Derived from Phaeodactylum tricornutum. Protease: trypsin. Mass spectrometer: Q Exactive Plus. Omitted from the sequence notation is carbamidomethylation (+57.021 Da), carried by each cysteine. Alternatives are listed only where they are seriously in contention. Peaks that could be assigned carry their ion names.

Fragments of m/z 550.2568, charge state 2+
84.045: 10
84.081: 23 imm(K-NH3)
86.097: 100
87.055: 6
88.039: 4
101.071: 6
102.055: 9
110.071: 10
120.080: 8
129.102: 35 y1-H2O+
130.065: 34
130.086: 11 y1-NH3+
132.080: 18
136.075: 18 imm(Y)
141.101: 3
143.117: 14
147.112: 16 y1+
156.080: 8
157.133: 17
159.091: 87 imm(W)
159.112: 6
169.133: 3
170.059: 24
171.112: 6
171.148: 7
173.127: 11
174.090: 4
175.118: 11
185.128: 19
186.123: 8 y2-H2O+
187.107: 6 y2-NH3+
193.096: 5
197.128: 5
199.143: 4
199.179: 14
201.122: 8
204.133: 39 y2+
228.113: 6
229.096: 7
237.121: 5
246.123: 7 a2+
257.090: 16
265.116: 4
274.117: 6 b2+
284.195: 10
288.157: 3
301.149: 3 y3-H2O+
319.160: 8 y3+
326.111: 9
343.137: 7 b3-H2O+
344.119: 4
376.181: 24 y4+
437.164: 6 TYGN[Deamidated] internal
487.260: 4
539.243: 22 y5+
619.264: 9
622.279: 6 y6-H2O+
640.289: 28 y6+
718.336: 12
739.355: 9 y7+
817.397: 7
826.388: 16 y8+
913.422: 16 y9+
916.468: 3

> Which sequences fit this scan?
WSSVTYGN[Deamidated]GK [near certain, 99%]

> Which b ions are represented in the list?
b2.

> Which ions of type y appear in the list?
y1, y2, y3, y4, y5, y6, y7, y8 and y9.

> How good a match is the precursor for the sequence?
theoretical_mz=550.2564; error=+0.8 ppm.